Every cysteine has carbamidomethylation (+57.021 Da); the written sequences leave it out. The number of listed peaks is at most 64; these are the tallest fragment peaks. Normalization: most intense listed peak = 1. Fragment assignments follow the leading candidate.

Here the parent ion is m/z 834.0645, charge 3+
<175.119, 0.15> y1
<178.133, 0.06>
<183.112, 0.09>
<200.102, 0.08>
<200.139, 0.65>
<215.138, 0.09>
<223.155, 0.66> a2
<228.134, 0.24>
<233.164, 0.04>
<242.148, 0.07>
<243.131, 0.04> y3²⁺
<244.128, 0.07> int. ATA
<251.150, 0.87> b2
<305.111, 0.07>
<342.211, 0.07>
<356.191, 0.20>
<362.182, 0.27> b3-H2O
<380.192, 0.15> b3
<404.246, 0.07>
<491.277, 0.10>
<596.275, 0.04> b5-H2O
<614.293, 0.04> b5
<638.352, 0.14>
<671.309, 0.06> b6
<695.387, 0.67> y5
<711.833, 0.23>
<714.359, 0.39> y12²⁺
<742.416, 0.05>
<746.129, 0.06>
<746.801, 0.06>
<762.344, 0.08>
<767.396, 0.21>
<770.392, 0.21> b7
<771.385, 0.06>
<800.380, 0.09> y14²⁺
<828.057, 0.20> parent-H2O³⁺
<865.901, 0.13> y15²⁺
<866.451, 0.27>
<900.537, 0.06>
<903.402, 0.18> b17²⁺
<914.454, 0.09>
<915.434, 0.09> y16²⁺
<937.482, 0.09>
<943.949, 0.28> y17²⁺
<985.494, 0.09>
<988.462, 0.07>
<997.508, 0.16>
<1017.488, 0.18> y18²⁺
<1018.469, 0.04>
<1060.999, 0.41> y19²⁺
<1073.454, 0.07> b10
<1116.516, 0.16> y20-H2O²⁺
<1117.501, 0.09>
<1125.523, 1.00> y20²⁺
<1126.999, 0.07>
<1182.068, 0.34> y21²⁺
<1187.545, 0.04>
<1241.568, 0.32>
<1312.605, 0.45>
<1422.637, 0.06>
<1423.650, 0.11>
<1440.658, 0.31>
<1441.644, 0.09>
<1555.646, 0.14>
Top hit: HLESFGVMGDSATAMRDPIFYR
Certainty: high
Molecular formula: C110H166N30O33S2
Monoisotopic mass: 2499.1675 Da
Error: +1.7 ppm
Backbone bonds with an ion: 12 of 21
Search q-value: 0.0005
Measured neutral mass: 2499.172 Da
Residues the ladder does not order: G9-D10, S11-D17, P18-I19, F20-Y21

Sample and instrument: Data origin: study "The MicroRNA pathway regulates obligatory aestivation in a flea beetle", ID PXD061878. The sample derives from Psylliodes chrysocephalus. Conditions of this sample: material: whole body, adult females (pool of 4). The proteins underwent trypsin digestion. Mass spectrometer Q Exactive, fragmentation HCD.